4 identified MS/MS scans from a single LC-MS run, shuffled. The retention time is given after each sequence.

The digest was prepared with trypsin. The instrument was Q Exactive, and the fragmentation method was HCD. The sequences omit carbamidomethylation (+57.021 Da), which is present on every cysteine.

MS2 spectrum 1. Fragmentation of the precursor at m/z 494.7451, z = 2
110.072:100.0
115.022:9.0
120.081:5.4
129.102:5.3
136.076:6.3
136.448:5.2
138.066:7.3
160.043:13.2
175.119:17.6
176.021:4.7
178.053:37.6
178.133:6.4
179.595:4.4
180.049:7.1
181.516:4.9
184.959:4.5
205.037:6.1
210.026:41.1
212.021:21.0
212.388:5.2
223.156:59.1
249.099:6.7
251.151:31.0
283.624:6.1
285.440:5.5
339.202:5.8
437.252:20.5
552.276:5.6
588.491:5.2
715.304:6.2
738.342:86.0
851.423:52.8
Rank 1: HLGEDYVR
Match confidence: 0.99
Next best: -
Peak identities:
  110.072 Imm-H
  738.342 y6
  223.156 a2
  851.423 y7
  251.151 b2
  437.252 y3
  175.119 y1
  136.076 Imm-Y
  715.304 b6
  552.276 y4
Elution time: 30.1 minutes

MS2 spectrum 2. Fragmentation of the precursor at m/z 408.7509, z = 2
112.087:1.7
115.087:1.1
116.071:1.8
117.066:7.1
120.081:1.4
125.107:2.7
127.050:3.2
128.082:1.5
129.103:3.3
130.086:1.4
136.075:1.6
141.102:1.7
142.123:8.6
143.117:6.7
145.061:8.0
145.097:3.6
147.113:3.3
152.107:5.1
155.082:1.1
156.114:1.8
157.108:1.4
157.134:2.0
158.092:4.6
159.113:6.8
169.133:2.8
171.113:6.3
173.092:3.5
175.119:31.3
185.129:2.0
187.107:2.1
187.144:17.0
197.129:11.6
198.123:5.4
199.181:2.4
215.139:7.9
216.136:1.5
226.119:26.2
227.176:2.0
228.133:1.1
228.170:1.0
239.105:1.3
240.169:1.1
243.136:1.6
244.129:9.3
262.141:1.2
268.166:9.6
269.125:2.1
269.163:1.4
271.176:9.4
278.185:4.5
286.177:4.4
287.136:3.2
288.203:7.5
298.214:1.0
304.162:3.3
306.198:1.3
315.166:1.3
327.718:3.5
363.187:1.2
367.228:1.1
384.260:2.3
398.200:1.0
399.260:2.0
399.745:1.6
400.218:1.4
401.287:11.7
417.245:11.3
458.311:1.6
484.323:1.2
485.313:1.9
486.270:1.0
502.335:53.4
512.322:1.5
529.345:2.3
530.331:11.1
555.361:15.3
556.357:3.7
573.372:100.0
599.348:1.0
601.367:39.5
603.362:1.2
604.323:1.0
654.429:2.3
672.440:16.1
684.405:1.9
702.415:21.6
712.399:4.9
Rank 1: GSVATILR
Match confidence: 0.99
Next best: -
Peak identities:
  573.372 y5
  502.335 y4
  175.119 y1
  226.119 b3-H2O
  187.144 int(TI-CO)
  672.440 y6
  555.361 y5-H2O
  401.287 y3
  197.129 int(TI-H2O)
  268.166 int(ATI-H2O)
  271.176 y2-NH3
  244.129 b3
  145.061 b2
  215.139 int(TI)
  288.203 y2
  117.066 a2
  159.113 int(SV-CO)
  143.117 int(VA-CO)
  171.113 int(VA)
  158.092 y1-NH3
  278.185 y5-H2O 2+
  286.177 int(ATI)
  145.097 int(AT-CO)
  173.092 int(AT)
  327.718 y6-H2O 2+
  127.050 b2-H2O
  199.181 int(IL-CO)
  384.260 y3-NH3
  654.429 y6-H2O
  187.107 int(SV)
  227.176 int(IL)
  399.260 int(ATIL)
  485.313 y4-NH3
  112.087 Imm-R-NH3
  399.745 precursor-H2O 2+
  216.136 a3
  157.108 y1-H2O
  315.166 b4
  484.323 y4-H2O
  155.082 int(AT-H2O)
  398.200 b5-H2O
Elution time: 37.9 minutes

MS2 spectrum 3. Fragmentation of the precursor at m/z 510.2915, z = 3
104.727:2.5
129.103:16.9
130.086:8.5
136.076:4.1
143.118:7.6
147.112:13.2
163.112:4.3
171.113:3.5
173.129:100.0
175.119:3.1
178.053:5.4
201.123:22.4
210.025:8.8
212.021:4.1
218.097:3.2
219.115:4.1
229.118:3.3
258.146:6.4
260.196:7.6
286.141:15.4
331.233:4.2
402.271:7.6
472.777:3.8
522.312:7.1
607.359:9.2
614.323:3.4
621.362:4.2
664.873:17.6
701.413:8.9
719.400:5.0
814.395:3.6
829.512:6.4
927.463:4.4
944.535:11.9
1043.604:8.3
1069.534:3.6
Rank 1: SLDGLVDKDAIAALK
Match confidence: 0.99
Next best: -
Peak identities:
  173.129 a2
  201.123 b2
  664.873 y13 2+
  129.103 y1-H2O
  286.141 int(LDG)
  147.112 y1
  944.535 y9
  607.359 y12 2+
  701.413 y7
  130.086 y1-NH3
  1043.604 y10
  260.196 y2
  402.271 y4
  143.118 int(GL-CO)
  522.312 y10 2+
  829.512 y8
  331.233 y3
  472.777 y9 2+
  171.113 int(GL)
  229.118 int(LD)
Elution time: 49.0 minutes

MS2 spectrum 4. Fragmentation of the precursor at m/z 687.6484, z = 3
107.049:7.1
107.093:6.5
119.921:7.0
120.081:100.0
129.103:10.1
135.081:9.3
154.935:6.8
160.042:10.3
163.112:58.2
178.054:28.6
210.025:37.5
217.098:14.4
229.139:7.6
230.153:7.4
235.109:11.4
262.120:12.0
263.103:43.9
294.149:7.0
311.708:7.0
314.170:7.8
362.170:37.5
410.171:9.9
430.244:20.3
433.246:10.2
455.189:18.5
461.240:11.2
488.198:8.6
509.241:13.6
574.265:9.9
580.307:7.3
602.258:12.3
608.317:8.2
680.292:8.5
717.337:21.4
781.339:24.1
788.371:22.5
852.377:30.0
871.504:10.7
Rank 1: FDVVFPENNFATEEQM[Oxidation]K
Match confidence: 0.99
Next best: -
Peak identities:
  120.081 Imm-F
  263.103 b2
  362.170 b3
  852.377 y7
  781.339 y6
  717.337 y6-CH4SO
  455.189 int(PENN)
  602.258 int(PENNF)
  262.120 int(NF)
  235.109 a2
  461.240 b4
  433.246 a4
  129.103 y1-H2O
  488.198 int(TEEQ)
  680.292 y5
  314.170 int(DVV)
  294.149 y2
Elution time: 54.1 minutes